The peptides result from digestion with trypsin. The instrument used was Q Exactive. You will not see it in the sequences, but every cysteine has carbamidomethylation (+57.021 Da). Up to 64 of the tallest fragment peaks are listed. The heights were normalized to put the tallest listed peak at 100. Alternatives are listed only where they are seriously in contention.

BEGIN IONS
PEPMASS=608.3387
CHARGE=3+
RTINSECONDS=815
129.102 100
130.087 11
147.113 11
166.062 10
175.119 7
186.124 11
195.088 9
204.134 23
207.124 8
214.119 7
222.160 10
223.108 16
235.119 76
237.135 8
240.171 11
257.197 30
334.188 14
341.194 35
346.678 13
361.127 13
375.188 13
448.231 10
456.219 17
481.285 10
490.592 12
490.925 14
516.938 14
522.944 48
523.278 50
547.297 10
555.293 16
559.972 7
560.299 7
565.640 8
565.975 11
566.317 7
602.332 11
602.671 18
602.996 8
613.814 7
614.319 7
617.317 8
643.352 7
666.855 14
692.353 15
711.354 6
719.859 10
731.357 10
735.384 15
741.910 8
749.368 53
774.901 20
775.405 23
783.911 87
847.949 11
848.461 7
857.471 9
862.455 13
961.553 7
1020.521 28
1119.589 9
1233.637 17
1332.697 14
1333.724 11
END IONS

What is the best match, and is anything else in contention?
KKPHVNVGTIGHVDHGK [secure]

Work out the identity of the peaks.
| m/z | ion |
|---|---|
| 129.102 | b2 2+ |
| 130.087 | y1-NH3 |
| 147.113 | y1 |
| 186.124 | y2-H2O |
| 195.088 | int(GH) |
| 204.134 | y2 |
| 207.124 | int(PH-CO) |
| 214.119 | int(VN) |
| 235.119 | int(PH) |
| 237.135 | int(HV) |
| 240.171 | b2-NH3 |
| 257.197 | b2 |
| 334.188 | int(PHV) |
| 341.194 | y3 |
| 346.678 | y6 2+ |
| 375.188 | y7 2+ |
| 448.231 | int(PHVN) |
| 456.219 | y4 |
| 481.285 | b9 2+ |
| 490.592 | y14 3+ |
| 490.925 | y14 3+ iso1 |
| 522.944 | y15 3+ |
| 523.278 | y15 3+ iso1 |
| 547.297 | int(PHVNV) |
| 555.293 | y5 |
| 560.299 | y11 2+ |
| 565.640 | y16 3+ |
| 565.975 | y16 3+ iso1 |
| 566.317 | y16 3+ iso2 |
| 602.332 | precursor-H2O 3+ |
| 602.671 | precursor-NH3 3+ |
| 602.996 | precursor-NH3 3+ iso1 |
| 617.317 | y12 2+ |
| 666.855 | y13 2+ |
| 692.353 | y6 |
| 731.357 | y7-H2O |
| 735.384 | y14 2+ |
| 741.910 | b14 2+ |
| 749.368 | y7 |
| 774.901 | y15-H2O 2+ |
| 775.405 | y15-NH3 2+ |
| 783.911 | y15 2+ |
| 847.949 | y16 2+ |
| 848.461 | y16 2+ iso1 |
| 862.455 | y8 |
| 961.553 | b9 |
| 1020.521 | y10 |
| 1119.589 | y11 |
| 1233.637 | y12 |
| 1332.697 | y13 |